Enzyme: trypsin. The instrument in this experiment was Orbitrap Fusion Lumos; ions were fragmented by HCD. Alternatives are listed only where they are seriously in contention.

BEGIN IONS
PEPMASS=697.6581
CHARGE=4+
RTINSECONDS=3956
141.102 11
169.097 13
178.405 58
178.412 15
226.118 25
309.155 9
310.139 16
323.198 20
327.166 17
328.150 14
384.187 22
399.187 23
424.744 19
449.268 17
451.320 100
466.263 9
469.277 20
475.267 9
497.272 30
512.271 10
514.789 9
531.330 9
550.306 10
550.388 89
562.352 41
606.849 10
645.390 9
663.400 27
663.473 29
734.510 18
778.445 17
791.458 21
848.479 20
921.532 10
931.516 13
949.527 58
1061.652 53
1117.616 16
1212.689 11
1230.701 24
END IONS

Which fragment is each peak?
451.320 is y_1 +K(tmtpro); 550.388 is y_2 +V; 663.473 is y_3 +L; 734.510 is y_4 +A; 1061.652 is y_7 +PTE; 531.330 is y_7(2+); 449.268 is b_2 +(tmtpro)-GS; 562.352 is b_3 +I; 663.400 is b_4 +T; 791.458 is b_5 +Q; 848.479 is b_6 +G; 949.527 is b_7 +T; 1117.616 is b_9 +PA; 1230.701 is b_10 +L; 645.390 is b_4-18; 931.516 is b_7-18; 1212.689 is b_10-18; 921.532 is a_7; 141.102 is internal-PA-28; 169.097 is internal-PA; 226.118 is internal-PQ; 309.155 is internal-PQT-18; 310.139 is internal-PTE-18; 327.166 is internal-PQT; 328.150 is internal-PTE; 384.187 is internal-QGTP; 399.187 is internal-PTEA; 497.272 is internal-PQTGI; 512.271 is internal-PTEAL

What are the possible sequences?
(tmtpro)-GSITQGTPALPQTGIPTEALVK(tmtpro) (99%)